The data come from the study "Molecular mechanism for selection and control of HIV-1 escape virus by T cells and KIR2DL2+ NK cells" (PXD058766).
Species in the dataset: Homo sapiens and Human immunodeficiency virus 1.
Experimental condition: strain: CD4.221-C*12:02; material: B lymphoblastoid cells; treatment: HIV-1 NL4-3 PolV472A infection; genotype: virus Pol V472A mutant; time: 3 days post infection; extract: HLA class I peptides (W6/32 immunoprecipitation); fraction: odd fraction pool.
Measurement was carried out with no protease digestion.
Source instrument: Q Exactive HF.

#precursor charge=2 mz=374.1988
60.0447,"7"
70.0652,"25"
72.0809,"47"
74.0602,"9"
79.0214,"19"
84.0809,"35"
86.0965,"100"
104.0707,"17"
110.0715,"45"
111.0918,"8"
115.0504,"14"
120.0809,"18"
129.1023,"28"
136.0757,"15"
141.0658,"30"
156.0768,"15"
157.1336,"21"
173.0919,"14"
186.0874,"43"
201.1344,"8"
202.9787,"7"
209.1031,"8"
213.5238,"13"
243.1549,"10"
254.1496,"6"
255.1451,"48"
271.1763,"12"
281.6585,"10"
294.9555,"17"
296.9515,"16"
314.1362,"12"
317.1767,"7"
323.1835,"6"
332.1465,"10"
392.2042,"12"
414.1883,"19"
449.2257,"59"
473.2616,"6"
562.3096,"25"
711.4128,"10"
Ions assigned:
86.0965,Imm-L/I
449.2257,y4
255.1451,y2
72.0809,Imm-V
110.0715,Imm-H
186.0874,b3
562.3096,y5
115.0504,b2
392.2042,y3
281.6585,y5++
332.1465,int GHH
317.1767,y6++
Candidate: GGALGHHV (very strong)
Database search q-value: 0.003
Source protein: Septin-2 (SEPTIN2, Q15019)
Location: 354-361
Taxon: Homo sapiens
Stretches of unproven order: H7-V8